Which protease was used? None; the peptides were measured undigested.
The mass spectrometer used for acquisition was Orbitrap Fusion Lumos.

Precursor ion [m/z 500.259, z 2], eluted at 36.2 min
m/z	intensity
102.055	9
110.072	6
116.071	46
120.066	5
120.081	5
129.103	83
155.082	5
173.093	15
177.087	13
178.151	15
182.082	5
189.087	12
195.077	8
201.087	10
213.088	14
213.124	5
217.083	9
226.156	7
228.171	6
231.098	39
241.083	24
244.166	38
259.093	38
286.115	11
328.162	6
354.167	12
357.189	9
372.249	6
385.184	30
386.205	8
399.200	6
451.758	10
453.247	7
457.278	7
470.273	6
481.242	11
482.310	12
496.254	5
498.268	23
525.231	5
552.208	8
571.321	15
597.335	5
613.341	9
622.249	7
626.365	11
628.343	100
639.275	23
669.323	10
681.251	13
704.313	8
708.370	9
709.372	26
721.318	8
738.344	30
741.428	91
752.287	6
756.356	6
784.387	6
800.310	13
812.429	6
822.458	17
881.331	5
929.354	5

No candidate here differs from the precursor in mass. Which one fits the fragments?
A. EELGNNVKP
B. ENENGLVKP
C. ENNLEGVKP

Option A.

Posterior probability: 99%
Fragment ions: y1 (116.071), y2 (244.166), y4 (457.278), y5 (571.321), y6 (628.343), y7 (741.428), b2 (259.093), b7 (756.356), y2-H2O (226.156), b2-H2O (241.083), b3-H2O (354.167), b5-H2O (525.231), b6-H2O (639.275), b7-H2O (738.344), a1 (102.055), a2 (231.098), internal-VK (228.171), internal-GNN (286.115), internal-NNV (328.162), internal-GNNV (385.184), internal-LGNN (399.200)